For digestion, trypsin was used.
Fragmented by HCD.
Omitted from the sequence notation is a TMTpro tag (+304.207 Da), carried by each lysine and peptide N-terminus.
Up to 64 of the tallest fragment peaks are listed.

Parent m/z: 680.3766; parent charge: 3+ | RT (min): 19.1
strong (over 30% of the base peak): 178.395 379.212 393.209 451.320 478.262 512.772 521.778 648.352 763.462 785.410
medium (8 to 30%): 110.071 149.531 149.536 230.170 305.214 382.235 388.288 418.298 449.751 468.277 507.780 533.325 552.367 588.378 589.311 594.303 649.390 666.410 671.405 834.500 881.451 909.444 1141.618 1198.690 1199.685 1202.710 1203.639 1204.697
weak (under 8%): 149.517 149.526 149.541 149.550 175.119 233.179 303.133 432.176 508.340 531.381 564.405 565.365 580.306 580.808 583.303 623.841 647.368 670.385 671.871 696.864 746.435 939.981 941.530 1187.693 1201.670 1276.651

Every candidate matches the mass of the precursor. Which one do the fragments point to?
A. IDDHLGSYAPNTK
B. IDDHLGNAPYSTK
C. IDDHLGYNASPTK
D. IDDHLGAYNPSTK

Selected: A, IDDHLGSYAPNTK.

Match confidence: probable, 90%
Fragment ions:
- y1, 451.320
- y2, 552.367
- y3, 666.410
- y4, 763.462
- y4++, 382.235
- y5, 834.500
- y8, 1141.618
- b1, 418.298
- b2, 533.325
- b3, 648.352
- b4, 785.410
- b4++, 393.209
- b5++, 449.751
- b6++, 478.262
- b7++, 521.778
- b9, 1276.651
- y3-NH3, 649.390
- y4-NH3, 746.435
- b7-H2O++, 512.772
- b8-H2O++, 594.303
- immonium H, 110.071
- tag ion, 305.214